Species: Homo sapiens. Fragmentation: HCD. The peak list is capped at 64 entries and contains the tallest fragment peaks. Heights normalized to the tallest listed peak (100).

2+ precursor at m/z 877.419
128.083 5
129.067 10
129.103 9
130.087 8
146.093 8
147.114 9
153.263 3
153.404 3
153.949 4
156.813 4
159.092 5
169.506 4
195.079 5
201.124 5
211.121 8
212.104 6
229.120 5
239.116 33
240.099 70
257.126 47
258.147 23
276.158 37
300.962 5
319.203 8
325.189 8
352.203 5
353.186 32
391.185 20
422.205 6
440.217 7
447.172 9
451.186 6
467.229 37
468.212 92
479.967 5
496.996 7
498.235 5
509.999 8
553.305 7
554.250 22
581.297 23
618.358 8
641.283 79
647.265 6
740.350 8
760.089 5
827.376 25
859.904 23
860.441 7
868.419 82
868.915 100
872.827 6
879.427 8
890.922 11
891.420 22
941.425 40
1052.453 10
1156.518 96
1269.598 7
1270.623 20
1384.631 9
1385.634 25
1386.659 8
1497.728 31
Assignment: QQLDISQNSVSYDEK (confidence 99%)
Modified residues: none | Molecular formula: C73H116N20O30 | Calculated monoisotopic mass: 1752.8166 Da | Share of listed intensity explained: 76% | Bond coverage: 12 of 14 | Species: Homo sapiens | Measured neutral mass: 1752.823 Da | Residues whose order the peaks leave open: S6-Q7
Peak identities: y1+ at 147.114, y2+ at 276.158, y3+ at 391.185, y4+ at 554.250, y5+ at 641.283, y6+ at 740.350, y7+ at 827.376, y8+ at 941.425, y10+ at 1156.518, y11+ at 1269.598, y12+ at 1384.631, y13+ at 1497.728, b2+ at 257.126, y1-H2O+ at 129.103, y1-NH3+ at 130.087, y2-H2O+ at 258.147, y9-NH3+ at 1052.453, b2-H2O+ at 239.116, b2-NH3+ at 240.099, b3-H2O+ at 352.203, b3-NH3+ at 353.186, b4-H2O+ at 467.229, b4-NH3+ at 468.212, b5-NH3+ at 581.297, precursor-H2O++ at 868.419, precursor-NH3++ at 868.915, int(IS) at 201.124, int(LD) at 229.120